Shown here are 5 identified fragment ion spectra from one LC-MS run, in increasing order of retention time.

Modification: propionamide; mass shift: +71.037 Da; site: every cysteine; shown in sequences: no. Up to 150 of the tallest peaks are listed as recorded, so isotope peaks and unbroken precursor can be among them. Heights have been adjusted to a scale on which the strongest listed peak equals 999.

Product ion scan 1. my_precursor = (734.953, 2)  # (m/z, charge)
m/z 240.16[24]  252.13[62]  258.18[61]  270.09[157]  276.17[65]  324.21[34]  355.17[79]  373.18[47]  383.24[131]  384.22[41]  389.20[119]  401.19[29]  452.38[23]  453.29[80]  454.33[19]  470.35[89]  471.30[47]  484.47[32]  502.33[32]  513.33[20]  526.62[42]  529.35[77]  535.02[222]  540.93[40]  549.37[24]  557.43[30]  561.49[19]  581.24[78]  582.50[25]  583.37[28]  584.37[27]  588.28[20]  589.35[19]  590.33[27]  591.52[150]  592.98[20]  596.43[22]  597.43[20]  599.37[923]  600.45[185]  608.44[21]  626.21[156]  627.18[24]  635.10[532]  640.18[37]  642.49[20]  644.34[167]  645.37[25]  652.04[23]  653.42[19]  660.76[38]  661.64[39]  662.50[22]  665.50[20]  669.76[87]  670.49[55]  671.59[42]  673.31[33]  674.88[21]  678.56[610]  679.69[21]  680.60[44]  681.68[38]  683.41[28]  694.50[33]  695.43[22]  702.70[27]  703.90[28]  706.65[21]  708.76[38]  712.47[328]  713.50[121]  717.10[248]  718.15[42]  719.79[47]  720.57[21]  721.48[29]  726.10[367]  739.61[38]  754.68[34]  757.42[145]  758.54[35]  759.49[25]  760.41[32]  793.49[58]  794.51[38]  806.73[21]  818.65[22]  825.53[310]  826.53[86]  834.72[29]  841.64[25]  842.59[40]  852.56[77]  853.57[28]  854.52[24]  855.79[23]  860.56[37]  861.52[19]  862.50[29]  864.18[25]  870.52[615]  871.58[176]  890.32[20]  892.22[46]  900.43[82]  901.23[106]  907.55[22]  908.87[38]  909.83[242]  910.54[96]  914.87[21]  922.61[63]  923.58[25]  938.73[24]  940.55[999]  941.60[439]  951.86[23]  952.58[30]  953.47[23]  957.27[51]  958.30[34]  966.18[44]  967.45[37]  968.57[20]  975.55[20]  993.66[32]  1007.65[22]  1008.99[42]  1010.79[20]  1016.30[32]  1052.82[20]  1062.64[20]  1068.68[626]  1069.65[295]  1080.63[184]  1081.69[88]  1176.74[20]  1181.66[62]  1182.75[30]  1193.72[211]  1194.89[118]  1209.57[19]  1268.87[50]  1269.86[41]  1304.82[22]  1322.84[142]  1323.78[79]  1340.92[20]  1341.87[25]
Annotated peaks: 276.17 y2, 389.20 y3, 502.33 y4, 599.37 y5, 712.47 y6, 825.53 y7, 940.55 y8, 1068.68 y9, 535.02 y9 2+, 1181.66 y10, 591.52 y10 2+, 635.10 y11 2+, 678.56 y12 2+, 401.19 b4, 529.35 b5, 644.34 b6, 757.42 b7, 870.52 b8, 1080.63 b10, 1193.72 b11, 1322.84 b12, 258.18 y2-H2O, 270.09 b3-H2O, 383.24 b4-H2O, 852.56 b8-H2O, 1062.64 b10-H2O, 1176.74 b11-NH3, 1304.82 b12-H2O, 726.10 parent-H2O 2+, 384.22 b4-H2O isotope, 600.45 y5 isotope, 645.37 b6 isotope, 713.50 y6 isotope, 758.54 b7 isotope, 826.53 y7 isotope, 871.58 b8 isotope, 941.60 y8 isotope, 1069.65 y9 isotope, 1081.69 b10 isotope, 1182.75 y10 isotope, 1194.89 b11 isotope, 1323.78 b12 isotope
Peptide candidates: {"ISSIKDLLPLLEK": "99%"}
Stretches of unproven order: none

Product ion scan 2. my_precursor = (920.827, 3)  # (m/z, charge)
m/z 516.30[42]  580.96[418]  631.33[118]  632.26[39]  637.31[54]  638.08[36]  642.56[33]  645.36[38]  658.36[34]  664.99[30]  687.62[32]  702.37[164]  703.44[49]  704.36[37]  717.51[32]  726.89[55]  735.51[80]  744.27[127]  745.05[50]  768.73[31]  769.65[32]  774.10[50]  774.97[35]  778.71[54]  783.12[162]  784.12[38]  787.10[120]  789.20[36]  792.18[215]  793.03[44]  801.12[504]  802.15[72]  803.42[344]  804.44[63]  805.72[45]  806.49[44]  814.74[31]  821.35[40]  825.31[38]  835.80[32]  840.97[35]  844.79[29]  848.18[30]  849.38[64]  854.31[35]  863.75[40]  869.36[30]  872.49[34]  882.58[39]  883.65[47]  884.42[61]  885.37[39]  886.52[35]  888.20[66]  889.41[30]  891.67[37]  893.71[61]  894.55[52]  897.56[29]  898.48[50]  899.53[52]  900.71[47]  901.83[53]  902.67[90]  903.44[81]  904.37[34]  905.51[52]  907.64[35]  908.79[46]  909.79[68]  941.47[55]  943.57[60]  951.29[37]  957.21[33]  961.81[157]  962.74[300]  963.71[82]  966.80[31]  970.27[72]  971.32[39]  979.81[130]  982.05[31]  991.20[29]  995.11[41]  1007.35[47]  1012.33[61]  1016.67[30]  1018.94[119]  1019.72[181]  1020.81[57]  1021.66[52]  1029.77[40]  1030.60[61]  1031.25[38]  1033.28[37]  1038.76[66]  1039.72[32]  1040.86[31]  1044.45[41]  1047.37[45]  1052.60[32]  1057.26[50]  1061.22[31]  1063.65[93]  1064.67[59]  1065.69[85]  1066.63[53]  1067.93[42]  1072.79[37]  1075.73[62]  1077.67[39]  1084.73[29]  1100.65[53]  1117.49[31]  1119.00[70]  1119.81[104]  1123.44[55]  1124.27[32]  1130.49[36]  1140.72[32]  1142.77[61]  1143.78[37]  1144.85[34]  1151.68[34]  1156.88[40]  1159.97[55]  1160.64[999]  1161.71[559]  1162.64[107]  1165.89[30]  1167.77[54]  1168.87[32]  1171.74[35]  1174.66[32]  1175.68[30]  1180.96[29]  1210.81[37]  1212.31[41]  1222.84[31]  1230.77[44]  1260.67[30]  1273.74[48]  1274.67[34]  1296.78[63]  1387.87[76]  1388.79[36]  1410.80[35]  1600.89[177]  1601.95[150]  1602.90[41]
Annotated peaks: 516.30 y5, 631.33 y6, 702.37 y7, 803.42 y8, 1063.65 y10, 1160.64 y11, 580.96 y11 2+, 1273.74 y12, 943.57 b9, 1260.67 b12, 744.27 b14 2+, 1600.89 b15, 801.12 b15 2+, 979.81 b18 2+, 1065.69 b20 2+, 735.51 b14-H2O 2+, 792.18 b15-H2O 2+, 632.26 y6 isotope, 703.44 y7 isotope, 804.44 y8 isotope, 1064.67 y10 isotope, 1161.71 y11 isotope, 1274.67 y12 isotope, 1601.95 b15 isotope
Peptide candidates: {"AKIELSSTLTTDINLPFITADNTGPK": "90%"}
Stretches of unproven order: A1-L9, T10-D12, I13-N14, F17-I18, N22-K26

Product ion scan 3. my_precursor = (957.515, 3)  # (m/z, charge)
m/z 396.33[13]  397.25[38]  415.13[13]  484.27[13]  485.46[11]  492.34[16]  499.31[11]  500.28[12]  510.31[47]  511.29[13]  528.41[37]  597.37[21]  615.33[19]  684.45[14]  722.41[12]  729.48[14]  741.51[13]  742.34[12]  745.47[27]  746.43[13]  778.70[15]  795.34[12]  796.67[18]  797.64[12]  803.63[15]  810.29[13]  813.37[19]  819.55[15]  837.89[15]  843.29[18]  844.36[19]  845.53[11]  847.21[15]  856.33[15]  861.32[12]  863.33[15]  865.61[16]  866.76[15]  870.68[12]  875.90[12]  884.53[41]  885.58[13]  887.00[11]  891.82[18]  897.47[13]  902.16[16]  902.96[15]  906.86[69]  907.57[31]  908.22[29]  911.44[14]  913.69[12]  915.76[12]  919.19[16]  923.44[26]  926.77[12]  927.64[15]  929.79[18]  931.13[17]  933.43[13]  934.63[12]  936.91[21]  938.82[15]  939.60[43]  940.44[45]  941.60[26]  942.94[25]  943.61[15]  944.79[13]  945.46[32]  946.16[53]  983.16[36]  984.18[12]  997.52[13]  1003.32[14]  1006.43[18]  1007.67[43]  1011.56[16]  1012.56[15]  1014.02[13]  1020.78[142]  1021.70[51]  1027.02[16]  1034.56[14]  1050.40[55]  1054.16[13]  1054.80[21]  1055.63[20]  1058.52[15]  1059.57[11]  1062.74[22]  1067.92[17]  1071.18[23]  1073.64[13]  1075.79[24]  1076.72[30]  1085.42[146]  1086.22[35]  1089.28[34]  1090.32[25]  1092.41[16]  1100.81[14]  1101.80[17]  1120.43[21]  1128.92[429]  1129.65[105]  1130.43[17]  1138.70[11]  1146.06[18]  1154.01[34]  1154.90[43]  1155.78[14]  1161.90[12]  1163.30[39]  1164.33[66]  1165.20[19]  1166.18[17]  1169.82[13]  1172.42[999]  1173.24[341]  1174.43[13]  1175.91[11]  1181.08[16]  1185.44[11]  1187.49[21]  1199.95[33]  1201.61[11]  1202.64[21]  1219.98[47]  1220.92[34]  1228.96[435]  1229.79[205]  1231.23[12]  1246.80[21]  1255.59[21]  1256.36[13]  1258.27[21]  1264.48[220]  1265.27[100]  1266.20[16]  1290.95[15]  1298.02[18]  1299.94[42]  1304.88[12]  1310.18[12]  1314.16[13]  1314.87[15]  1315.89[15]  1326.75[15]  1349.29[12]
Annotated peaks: 1054.80 y10, 1020.78 y19 2+, 1085.42 y20 2+, 1128.92 y21 2+, 1172.42 y22 2+, 1228.96 y23 2+, 1264.48 y24 2+, 1299.94 y25 2+, 528.41 b7, 945.46 b11, 923.44 y9-H2O, 397.25 b6-H2O, 510.31 b7-H2O, 597.37 b8-H2O, 511.29 b7-H2O isotope
Peptide candidates: {"AGGSAALSSENIQEAAVLFLAENKPALAK": "99%"}
Stretches of unproven order: A1-S4, I12-F19, L20-K29

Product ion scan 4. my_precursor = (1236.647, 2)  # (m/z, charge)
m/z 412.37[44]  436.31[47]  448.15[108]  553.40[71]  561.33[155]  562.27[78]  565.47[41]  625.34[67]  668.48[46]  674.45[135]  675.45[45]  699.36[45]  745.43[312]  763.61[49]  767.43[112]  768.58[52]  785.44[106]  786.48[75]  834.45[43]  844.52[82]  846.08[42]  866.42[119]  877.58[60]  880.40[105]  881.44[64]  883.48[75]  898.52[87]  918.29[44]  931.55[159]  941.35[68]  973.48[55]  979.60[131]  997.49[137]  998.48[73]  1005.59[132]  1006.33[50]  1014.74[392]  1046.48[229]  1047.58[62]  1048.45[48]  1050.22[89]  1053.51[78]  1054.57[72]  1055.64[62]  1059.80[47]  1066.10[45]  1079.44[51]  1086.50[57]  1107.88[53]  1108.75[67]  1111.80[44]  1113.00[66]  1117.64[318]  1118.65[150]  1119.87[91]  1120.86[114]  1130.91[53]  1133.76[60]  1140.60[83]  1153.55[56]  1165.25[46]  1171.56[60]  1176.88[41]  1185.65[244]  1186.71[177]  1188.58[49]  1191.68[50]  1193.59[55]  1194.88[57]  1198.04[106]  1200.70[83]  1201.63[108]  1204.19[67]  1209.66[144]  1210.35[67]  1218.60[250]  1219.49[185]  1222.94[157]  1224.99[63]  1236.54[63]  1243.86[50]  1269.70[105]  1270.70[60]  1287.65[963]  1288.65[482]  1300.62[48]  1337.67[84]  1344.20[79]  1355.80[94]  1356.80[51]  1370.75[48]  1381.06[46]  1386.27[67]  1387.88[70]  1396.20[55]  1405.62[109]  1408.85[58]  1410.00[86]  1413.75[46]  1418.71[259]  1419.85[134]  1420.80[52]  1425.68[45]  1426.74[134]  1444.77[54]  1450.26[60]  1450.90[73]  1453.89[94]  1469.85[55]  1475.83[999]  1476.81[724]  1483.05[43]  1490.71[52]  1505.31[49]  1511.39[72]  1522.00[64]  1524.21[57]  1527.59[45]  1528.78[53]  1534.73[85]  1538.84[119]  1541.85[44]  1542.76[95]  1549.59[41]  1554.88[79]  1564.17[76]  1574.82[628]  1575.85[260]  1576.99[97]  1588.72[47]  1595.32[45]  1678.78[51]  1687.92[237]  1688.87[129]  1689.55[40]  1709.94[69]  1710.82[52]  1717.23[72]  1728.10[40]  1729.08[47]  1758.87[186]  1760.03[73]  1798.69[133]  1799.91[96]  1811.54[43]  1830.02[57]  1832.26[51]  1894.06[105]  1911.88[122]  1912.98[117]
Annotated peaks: 448.15 y4, 561.33 y5, 674.45 y6, 745.43 y7, 844.52 y8, 931.55 y9, 1046.48 y10, 1117.64 y11, 1287.65 y13, 1418.71 y14, 1475.83 y15, 1574.82 y16, 1687.92 y17, 1758.87 y18, 1830.02 y19, 1014.74 y21 2+, 1050.22 y22 2+, 785.44 b8, 898.52 b9, 997.49 b10, 1054.57 b11, 1185.65 b12, 1355.80 b14, 1426.74 b15, 1541.85 b16, 1911.88 b20, 1269.70 y13-H2O, 1005.59 y21-H2O 2+, 625.34 b6-H2O, 767.43 b8-H2O, 880.40 b9-H2O, 979.60 b10-H2O, 1337.67 b14-H2O, 1709.94 b18-H2O, 1894.06 b20-H2O, 675.45 y6 isotope, 768.58 b8-H2O isotope, 881.44 b9-H2O isotope, 998.48 b10 isotope, 1047.58 y10 isotope, 1118.65 y11 isotope, 1186.71 b12 isotope, 1288.65 y13 isotope, 1356.80 b14 isotope, 1419.85 y14 isotope, 1476.81 y15 isotope, 1575.85 y16 isotope, 1688.87 y17 isotope, 1710.82 b18-H2O isotope, 1760.03 y18 isotope
Peptide candidates: {"EMLAPTAAIVGMGLADSVALITDGR": "99%"}
Stretches of unproven order: E1-L3, P5-T6, G13-L14, T22-R25

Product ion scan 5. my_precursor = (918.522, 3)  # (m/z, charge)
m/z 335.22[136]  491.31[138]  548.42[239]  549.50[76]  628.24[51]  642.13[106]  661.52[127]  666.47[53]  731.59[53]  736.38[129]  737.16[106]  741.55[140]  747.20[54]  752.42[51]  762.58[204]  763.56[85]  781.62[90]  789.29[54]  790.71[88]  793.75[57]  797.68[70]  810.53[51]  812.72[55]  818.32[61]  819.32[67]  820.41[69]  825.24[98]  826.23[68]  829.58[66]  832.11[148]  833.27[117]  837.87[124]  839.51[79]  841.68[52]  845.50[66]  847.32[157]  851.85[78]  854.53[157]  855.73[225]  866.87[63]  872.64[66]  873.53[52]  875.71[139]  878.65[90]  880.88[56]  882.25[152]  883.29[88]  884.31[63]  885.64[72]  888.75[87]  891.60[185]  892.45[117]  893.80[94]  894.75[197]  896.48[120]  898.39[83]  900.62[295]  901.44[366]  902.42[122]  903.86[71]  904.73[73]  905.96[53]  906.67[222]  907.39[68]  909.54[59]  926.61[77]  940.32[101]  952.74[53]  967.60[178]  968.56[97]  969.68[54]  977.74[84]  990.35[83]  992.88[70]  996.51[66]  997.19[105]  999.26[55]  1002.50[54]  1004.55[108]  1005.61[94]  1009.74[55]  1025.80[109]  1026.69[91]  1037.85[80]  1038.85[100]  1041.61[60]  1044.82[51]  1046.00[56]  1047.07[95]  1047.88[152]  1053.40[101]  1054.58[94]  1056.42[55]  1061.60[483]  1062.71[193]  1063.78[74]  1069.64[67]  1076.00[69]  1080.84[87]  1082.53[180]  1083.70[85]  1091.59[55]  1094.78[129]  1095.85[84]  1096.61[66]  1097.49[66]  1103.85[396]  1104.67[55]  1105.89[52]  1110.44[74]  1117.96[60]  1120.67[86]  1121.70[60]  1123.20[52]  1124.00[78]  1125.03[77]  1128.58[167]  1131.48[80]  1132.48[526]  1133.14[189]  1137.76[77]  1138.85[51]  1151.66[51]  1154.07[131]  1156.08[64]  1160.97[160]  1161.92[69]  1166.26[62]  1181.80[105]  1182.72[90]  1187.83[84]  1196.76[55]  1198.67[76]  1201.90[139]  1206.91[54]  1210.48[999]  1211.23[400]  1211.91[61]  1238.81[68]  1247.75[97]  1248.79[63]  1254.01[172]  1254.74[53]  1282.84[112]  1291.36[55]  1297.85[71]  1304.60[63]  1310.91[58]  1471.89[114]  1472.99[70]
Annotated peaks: 335.22 y3, 491.31 y5, 548.42 y6, 661.52 y7, 762.58 y8, 891.60 y9, 1004.55 y10, 1061.60 y11, 1471.89 y15, 736.38 y15 2+, 1291.36 y25 2+, 628.24 b6, 741.55 b7, 854.53 b8, 967.60 b9, 1082.53 b10, 1181.80 b11, 1282.84 b12, 642.13 b12 2+, 790.71 b15 2+, 847.32 b16 2+, 875.71 b17 2+, 1047.07 b20 2+, 1103.85 b21 2+, 1132.48 b22 2+, 1160.97 b23 2+, 1210.48 b24 2+, 1254.01 b25 2+, 1094.78 b21-H2O 2+, 549.50 y6 isotope, 763.56 y8 isotope, 892.45 y9 isotope, 968.56 b9 isotope, 1062.71 y11 isotope, 1083.70 b10 isotope, 1182.72 b11 isotope, 1472.99 y15 isotope
Peptide candidates: {"GDIKDVLLLDVTPLSLGIETLGGVSTK": "99%"}
Stretches of unproven order: G1-D2, I3-V6, P13-S15, T26-K27

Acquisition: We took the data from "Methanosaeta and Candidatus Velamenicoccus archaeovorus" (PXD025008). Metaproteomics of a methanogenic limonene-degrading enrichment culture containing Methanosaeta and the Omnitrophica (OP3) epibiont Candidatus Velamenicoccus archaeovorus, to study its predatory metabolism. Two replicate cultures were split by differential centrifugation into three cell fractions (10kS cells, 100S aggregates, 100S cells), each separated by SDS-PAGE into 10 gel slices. Sample conditions: run type: fraction series; organism: Methanosaeta and Candidatus Velamenicoccus archaeovorus (enrichment culture); material: cells; medium: methanogenic medium with limonene as carbon source; extract: 10 000 S pellet (10kS cells); fraction: gel slice 04. Proteolysis: trypsin. The measurements used LTQ Orbitrap Velos as the mass spectrometer and CID for fragmentation. Low-resolution MS/MS; allow 0.5 m/z on fragment masses.